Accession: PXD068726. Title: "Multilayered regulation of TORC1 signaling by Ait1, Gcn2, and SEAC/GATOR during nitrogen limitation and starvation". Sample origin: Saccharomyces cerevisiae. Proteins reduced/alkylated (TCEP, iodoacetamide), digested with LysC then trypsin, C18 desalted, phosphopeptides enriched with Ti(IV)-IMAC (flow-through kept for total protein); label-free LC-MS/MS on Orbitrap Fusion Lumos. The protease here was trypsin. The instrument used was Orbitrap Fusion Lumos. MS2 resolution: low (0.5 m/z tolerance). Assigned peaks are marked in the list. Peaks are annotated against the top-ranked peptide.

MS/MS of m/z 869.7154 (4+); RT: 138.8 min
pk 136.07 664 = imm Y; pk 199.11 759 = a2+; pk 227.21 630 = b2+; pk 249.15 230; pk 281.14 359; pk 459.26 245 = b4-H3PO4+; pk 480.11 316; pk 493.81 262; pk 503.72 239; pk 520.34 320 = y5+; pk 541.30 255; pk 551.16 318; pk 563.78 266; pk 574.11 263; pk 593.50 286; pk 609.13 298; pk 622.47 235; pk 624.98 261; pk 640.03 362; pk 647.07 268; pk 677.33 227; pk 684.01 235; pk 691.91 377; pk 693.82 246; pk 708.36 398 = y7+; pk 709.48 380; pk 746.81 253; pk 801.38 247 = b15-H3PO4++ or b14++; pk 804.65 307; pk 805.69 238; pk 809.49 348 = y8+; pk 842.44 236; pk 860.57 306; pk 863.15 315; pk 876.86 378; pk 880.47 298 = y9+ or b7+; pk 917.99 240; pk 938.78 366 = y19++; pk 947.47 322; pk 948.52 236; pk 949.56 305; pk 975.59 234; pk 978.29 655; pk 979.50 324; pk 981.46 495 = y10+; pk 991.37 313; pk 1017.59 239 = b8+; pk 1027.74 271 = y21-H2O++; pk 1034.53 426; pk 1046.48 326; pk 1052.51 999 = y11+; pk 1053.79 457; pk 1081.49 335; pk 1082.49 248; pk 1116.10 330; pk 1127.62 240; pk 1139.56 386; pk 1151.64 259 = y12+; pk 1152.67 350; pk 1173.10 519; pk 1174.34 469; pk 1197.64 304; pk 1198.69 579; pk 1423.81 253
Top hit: LLYS(ph)PLIHTQSAVPVTISPNLVATATSTTSANK
Confidence: toss-up, 45%
Close rivals: LLYSPLIHTQSAVPVTIS(ph)PNLVATATSTTSANK, long shot, 30%; LLYSPLIHTQS(ph)AVPVTISPNLVATATSTTSANK, long shot, 5%
Same sequence; the site is what is uncertain.